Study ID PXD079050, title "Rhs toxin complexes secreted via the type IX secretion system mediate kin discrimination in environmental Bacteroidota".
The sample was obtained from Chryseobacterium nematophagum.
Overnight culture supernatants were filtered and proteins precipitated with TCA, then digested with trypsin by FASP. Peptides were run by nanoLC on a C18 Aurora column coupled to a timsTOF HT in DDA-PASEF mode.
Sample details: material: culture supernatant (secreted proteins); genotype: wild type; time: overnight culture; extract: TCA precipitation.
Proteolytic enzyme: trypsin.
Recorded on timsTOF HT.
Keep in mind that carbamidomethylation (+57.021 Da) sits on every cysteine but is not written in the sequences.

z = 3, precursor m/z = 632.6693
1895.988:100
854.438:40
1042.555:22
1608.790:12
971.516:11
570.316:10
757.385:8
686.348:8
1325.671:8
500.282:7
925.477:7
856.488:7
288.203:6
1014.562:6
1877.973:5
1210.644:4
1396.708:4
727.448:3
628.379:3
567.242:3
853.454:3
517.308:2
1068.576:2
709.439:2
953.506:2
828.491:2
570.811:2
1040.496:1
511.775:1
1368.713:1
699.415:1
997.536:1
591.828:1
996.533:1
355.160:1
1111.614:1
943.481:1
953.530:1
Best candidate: IRTEKVEN[Deamidated]APADAPN[Deamidated]IR (very strong, 99%)
Modifications: deamidation on N8 and deamidation on N15 | Precursor error: +5.9 ppm | Share of listed intensity explained: 89% | Bonds covered: 11 of 16 | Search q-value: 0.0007 | Protein match: DUF4377 domain-containing protein (D1632_13640, A0A3M7LC77) | Precursor neutral mass: 1894.986 Da | Order not fixed by the main ion series: I1-E4, P14-N15, I16-R17
Interpreted peaks: 288.203 is y2, 686.348 is y6, 757.385 is y7, 854.438 is y8, 925.477 is y9, 1040.496 is y10, 500.282 is b4, 628.379 is b5, 727.448 is b6, 856.488 is b7, 971.516 is b8, 1042.555 is b9, 1210.644 is b11, 1325.671 is b12, 1396.708 is b13, 1608.790 is b15, 709.439 is b6-H2O, 953.506 is b8-H2O, 828.491 is a7, 1014.562 is a9, 1368.713 is a13, 1895.988 is precursor, 355.160 is int N[Deamidated]APA, 567.242 is int PADAPN[Deamidated]